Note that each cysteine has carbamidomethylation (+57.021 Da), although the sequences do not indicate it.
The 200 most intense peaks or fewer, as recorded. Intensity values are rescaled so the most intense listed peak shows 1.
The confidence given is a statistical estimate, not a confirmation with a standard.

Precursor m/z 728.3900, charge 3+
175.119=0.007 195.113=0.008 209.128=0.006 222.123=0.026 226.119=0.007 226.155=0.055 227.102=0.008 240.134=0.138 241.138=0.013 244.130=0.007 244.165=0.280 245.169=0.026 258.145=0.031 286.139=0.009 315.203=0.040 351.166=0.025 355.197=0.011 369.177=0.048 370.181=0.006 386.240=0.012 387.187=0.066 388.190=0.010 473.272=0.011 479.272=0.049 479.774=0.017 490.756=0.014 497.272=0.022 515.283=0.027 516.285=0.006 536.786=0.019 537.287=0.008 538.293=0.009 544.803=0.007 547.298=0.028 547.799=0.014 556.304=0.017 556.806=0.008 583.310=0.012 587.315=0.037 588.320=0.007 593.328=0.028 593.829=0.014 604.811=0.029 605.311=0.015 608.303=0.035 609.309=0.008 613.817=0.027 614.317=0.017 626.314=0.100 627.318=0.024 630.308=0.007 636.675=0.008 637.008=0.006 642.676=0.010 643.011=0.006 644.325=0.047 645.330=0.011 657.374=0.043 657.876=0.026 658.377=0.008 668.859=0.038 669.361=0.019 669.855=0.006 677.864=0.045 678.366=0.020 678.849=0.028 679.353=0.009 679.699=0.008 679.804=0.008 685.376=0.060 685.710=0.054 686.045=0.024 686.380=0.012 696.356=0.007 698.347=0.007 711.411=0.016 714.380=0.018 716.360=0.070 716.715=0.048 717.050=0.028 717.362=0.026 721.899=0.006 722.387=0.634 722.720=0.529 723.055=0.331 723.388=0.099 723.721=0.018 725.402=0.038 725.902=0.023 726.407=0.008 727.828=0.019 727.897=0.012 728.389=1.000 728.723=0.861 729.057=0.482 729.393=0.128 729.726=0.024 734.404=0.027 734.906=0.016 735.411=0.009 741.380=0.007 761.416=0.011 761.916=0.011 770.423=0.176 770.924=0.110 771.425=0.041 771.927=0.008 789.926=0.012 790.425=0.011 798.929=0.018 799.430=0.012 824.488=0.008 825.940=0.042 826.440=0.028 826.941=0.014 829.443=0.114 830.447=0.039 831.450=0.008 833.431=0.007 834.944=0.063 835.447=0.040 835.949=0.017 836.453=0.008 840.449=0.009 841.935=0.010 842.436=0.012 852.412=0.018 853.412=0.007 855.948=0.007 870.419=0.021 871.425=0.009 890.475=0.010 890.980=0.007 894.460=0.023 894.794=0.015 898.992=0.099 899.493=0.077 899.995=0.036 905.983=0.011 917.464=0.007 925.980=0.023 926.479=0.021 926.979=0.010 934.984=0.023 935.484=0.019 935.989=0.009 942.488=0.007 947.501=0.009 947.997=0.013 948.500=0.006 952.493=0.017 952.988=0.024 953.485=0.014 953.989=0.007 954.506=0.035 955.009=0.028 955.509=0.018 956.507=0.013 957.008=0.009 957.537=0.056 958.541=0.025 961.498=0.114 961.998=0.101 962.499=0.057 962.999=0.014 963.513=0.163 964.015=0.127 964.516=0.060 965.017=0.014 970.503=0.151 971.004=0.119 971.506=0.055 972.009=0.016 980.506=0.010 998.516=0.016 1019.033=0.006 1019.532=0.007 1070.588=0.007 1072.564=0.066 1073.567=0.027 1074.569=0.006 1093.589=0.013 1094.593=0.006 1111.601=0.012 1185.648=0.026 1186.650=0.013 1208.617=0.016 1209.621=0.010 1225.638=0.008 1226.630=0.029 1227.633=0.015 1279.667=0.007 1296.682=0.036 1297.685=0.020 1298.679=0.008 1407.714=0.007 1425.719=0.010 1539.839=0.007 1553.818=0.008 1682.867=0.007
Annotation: [(226.155, "y2-H2O"), (227.102, "internal-EP"), (240.134, "b2-H2O"), (241.138, "b2-H2O iso1"), (244.130, "internal-DK"), (244.165, "y2"), (245.169, "y2 iso1"), (258.145, "b2"), (315.203, "y3"), (355.197, "internal-KEP"), (369.177, "b3-H2O"), (370.181, "b3-H2O iso1"), (386.240, "y4"), (387.187, "b3"), (388.190, "b3 iso1"), (473.272, "y5"), (479.272, "y9++"), (479.774, "y9++ iso1"), (490.756, "b8-H2O++"), (497.272, "b4-H2O"), (515.283, "b4"), (516.285, "b4 iso1"), (536.786, "y10++"), (537.287, "y10++ iso1"), (547.298, "b9-H2O++"), (547.799, "b9-H2O++ iso1"), (556.304, "b9++"), (556.806, "b9++ iso1"), (583.310, "internal-PEKLD"), (587.315, "y6"), (588.320, "y6 iso1"), (593.328, "y11++"), (593.829, "y11++ iso1"), (604.811, "b10-H2O++"), (605.311, "b10-H2O++ iso1"), (613.817, "b10++"), (614.317, "b10++ iso1"), (626.314, "b5-H2O"), (627.318, "b5-H2O iso1"), (642.676, "y17+++"), (643.011, "y17+++ iso1"), (644.325, "b5"), (645.330, "b5 iso1"), (657.374, "y12++"), (657.876, "y12++ iso1"), (658.377, "y12++ iso2"), (668.859, "b11-H2O++"), (669.361, "b11-H2O++ iso1"), (677.864, "b11++"), (678.366, "b11++ iso1"), (685.376, "y18+++"), (685.710, "y18+++ iso1"), (686.045, "y18+++ iso2"), (686.380, "y18+++ iso3"), (698.347, "y7-H2O"), (716.360, "y7"), (717.362, "y7 iso1"), (721.899, "y13++"), (722.387, "precursor-H2O+++"), (722.720, "precursor-H2O+++ iso1"), (723.055, "precursor-H2O+++ iso2"), (723.388, "precursor-H2O+++ iso3"), (725.402, "b12-H2O++"), (725.902, "b12-H2O++ iso1"), (726.407, "b12-H2O++ iso2"), (728.389, "precursor+++"), (728.723, "precursor+++ iso1"), (729.057, "precursor+++ iso2"), (729.393, "precursor+++ iso3"), (734.404, "b12++"), (734.906, "b12++ iso1"), (735.411, "b12++ iso2"), (741.380, "b6"), (761.416, "y14-H2O++"), (761.916, "y14-NH3++"), (770.423, "y14++"), (770.924, "y14++ iso1"), (771.425, "y14++ iso2"), (771.927, "y14++ iso3"), (789.926, "b13-H2O++"), (790.425, "b13-H2O++ iso1"), (798.929, "b13++"), (799.430, "b13++ iso1"), (825.940, "y15-H2O++"), (826.440, "y15-H2O++ iso1"), (826.941, "y15-H2O++ iso2"), (829.443, "y8"), (830.447, "y8 iso1"), (831.450, "y8 iso2"), (834.944, "y15++"), (835.447, "y15++ iso1"), (835.949, "y15++ iso2"), (836.453, "y15++ iso3"), (852.412, "b7-H2O"), (853.412, "b7-H2O iso1"), (855.948, "b14++"), (870.419, "b7"), (871.425, "b7 iso1"), (898.992, "y16++"), (899.493, "y16++ iso1"), (899.995, "y16++ iso2"), (925.980, "b16-H2O++"), (926.479, "b16-H2O++ iso1"), (926.979, "b16-H2O++ iso2"), (934.984, "b16++"), (935.484, "b16++ iso1"), (935.989, "b16++ iso2"), (954.506, "y17-H2O++"), (955.009, "y17-H2O++ iso1"), (955.509, "y17-H2O++ iso2"), (957.537, "y9"), (958.541, "y9 iso1"), (961.498, "b17-H2O++"), (961.998, "b17-H2O++ iso1"), (962.499, "b17-H2O++ iso2"), (962.999, "b17-H2O++ iso3"), (963.513, "y17++"), (964.015, "y17++ iso1"), (964.516, "y17++ iso2"), (965.017, "y17++ iso3"), (970.503, "b17++"), (971.004, "b17++ iso1"), (971.506, "b17++ iso2"), (972.009, "b17++ iso3"), (980.506, "b8-H2O"), (998.516, "b8"), (1019.033, "b18++"), (1019.532, "b18++ iso1"), (1072.564, "y10"), (1073.567, "y10 iso1"), (1074.569, "y10 iso2"), (1093.589, "b9-H2O"), (1094.593, "b9-H2O iso1"), (1111.601, "b9"), (1185.648, "y11"), (1186.650, "y11 iso1"), (1208.617, "b10-H2O"), (1209.621, "b10-H2O iso1"), (1226.630, "b10"), (1227.633, "b10 iso1"), (1539.839, "y14")]
Candidates, best first:
1) EKEKEPEKLDKLENSAAPK (0.99)
Modified residues: none
Intensity explained: 92%
Source protein: Splicing factor 3B subunit 2 (SF3B2, Q13435)
Precursor neutral mass: 2182.148 Da
Order not fixed by the main ion series: none

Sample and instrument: Sample organism: Homo sapiens. Recorded for this sample: strain: HEK293T; material: cells; treatment: control immunoprecipitation. Protein digestion was performed with trypsin. The data were collected using HCD fragmentation.